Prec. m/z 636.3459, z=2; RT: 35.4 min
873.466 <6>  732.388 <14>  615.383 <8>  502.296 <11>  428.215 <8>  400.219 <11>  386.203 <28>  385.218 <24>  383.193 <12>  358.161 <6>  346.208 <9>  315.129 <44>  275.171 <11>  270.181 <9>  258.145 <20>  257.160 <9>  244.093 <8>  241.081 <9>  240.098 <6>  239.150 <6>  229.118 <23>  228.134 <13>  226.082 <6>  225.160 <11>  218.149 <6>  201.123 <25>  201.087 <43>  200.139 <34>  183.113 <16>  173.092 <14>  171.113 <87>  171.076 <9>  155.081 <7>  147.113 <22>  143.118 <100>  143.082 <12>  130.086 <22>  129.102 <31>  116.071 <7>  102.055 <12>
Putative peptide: AVVEEELVQQK, 99%
Elemental formula: C55H94N14O20 | Matched intensity: 66% | Bonds covered: 7 of 10 | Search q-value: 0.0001 | Organism: Priestia megaterium | Order not shown by the fragments: A1-V2, V8-Q9
Ion assignments: 102.055 is imm. E, 129.102 is y1-H2O, 130.086 is y1-NH3, 143.118 is a2, 147.113 is y1, 171.113 is b2, 200.139 is int. VQ-CO, 201.123 is int. VE-CO, 228.134 is int. VQ, 229.118 is int. VE, 257.160 is y2-H2O, 258.145 is y2-NH3, 270.181 is b3, 275.171 is y2, 358.161 is int. VEE, 385.218 is y3-H2O, 386.203 is y3-NH3, 502.296 is y4, 615.383 is y5, 873.466 is y7

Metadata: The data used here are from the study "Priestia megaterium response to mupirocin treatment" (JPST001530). The sample material stems from Priestia megaterium NBRC 15308 = ATCC 14581. Conditions of this sample: strain: NBRC 15308 (ATCC 14581). Enzyme: trypsin. Instrument | Q Exactive.